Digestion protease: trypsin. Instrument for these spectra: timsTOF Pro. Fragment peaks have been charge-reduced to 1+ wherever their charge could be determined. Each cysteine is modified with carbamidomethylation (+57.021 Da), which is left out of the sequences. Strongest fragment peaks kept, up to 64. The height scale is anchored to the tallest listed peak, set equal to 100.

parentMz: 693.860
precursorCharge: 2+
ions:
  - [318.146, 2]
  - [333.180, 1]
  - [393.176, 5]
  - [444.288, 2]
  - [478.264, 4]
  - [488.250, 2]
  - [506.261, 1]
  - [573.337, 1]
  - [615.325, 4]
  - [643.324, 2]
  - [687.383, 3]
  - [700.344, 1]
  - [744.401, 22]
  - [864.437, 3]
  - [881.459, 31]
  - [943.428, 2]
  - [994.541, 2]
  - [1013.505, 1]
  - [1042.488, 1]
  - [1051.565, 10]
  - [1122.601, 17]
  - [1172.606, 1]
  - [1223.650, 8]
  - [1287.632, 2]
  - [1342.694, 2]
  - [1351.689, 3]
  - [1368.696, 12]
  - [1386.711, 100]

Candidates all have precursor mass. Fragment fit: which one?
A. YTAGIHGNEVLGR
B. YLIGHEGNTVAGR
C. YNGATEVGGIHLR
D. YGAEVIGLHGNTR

Answer: A
Series b and y, matched ions: 15 for A, 1 for B, 1 for C and 1 for D.

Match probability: 99%
Annotation:
444.288 → y4
573.337 → y5
687.383 → y6
744.401 → y7
881.459 → y8
994.541 → y9
1051.565 → y10
1122.601 → y11
1223.650 → y12
393.176 → b4
506.261 → b5
643.324 → b6
700.344 → b7
943.428 → b9
1042.488 → b10
864.437 → y8-NH3
318.146 → b3-H2O
488.250 → b5-H2O
478.264 → a5
615.325 → a6
1386.711 → p